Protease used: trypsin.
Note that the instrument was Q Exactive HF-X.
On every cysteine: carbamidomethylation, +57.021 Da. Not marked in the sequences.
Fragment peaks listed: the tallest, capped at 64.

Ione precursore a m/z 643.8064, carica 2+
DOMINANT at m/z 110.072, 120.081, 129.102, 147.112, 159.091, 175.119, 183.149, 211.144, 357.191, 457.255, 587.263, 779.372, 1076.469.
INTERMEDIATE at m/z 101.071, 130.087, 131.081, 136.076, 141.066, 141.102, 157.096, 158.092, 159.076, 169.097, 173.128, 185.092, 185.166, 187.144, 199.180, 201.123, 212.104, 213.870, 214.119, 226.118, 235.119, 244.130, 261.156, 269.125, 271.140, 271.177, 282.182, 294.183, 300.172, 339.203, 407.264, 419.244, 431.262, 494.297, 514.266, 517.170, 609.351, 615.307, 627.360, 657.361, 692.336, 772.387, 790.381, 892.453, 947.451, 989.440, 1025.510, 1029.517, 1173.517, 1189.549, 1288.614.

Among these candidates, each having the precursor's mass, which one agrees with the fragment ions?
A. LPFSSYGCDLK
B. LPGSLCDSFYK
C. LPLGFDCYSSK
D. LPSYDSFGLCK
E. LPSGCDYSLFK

E. Number of matched b and y ions: 5 for A, 5 for B, 5 for C, 6 for D and 11 for E.

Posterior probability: 99%
Explained peaks:
mz,ion
147.112,y1
294.183,y2
407.264,y3
494.297,y4
657.361,y5
772.387,y6
989.440,y8
1076.469,y9
1173.517,y10
587.263,y10(2+)
211.144,b2
129.102,y1-18
130.087,y1-17
183.149,a2
517.170,internal-PSGCD
120.081,imm. F
136.076,imm. Y
Probably co-isolated: GTQAPLLADKYQVCHLSTGDMLR [z=4] - b2 159.076, y1 175.119, y3 419.244, y6 692.336, y7 779.372, y8 892.453, y9 1029.517, y10 1189.549, y11 1288.614